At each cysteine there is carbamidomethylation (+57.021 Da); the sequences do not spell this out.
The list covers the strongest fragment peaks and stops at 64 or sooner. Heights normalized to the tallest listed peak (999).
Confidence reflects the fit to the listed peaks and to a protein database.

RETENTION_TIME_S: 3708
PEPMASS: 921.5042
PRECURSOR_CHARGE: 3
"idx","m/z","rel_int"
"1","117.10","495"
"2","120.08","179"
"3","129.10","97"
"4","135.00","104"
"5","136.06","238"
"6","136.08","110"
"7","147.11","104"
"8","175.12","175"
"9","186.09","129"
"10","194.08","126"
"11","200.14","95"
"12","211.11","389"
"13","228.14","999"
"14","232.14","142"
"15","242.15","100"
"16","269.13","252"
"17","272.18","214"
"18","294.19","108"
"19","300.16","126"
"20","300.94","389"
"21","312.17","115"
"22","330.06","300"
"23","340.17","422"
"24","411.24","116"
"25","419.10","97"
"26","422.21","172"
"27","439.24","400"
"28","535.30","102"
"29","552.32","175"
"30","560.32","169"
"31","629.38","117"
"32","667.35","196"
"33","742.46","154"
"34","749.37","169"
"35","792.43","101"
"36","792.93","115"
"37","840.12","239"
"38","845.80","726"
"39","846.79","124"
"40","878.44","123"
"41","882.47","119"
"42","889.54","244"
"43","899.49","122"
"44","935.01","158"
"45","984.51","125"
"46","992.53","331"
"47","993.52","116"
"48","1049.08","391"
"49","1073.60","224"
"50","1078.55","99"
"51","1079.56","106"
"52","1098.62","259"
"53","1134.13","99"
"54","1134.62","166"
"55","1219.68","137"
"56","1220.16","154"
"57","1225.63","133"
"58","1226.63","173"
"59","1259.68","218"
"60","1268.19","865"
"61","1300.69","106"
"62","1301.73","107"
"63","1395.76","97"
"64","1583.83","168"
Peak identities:
m/z 175.12: y1
m/z 232.14: y2
m/z 629.38: y6
m/z 742.46: y7
m/z 889.54: y8
m/z 552.32: y10 2+
m/z 1583.83: y15
m/z 792.43: y15 2+
m/z 899.49: y17 2+
m/z 935.01: y18 2+
m/z 992.53: y19 2+
m/z 1049.08: y20 2+
m/z 1098.62: y21 2+
m/z 1134.13: y22 2+
m/z 1268.19: y25 2+
m/z 845.80: y25 3+
m/z 228.14: b2
m/z 1395.76: y13-NH3
m/z 1259.68: y25-NH3 2+
m/z 211.11: b2-NH3
m/z 200.14: a2
m/z 269.13: internal-PGN
m/z 300.16: internal-IDA
m/z 340.17: internal-PGNA
m/z 439.24: internal-PGNAV
m/z 120.08: F immonium
m/z 792.93: y15 2+ 13C
Possible sequences: {"VQPGNAVIDATIGNGHDTLFLANLVGR": "99%"}
Formula: C121H196N36O38 | Calculated mass: 2761.4511 Da | Precursor mass error: +14.3 ppm | Explained intensity: 56% | Bond coverage: 14 of 26 | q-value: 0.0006 | Neutral mass: 2761.491 Da | Order not fixed by the main ion series: V1-Q2, P3-N5, T11-I12, G13-D17, T18-L19, A22-V25

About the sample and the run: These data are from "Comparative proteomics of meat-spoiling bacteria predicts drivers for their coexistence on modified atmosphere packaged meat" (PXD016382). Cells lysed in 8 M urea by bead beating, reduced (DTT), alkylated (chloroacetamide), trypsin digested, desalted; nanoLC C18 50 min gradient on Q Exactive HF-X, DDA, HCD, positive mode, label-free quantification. Experimental condition: material: bacterial cells; medium: meat simulation medium; time: exponential growth phase. Digestion: trypsin. Acquired on Q Exactive HF-X with HCD.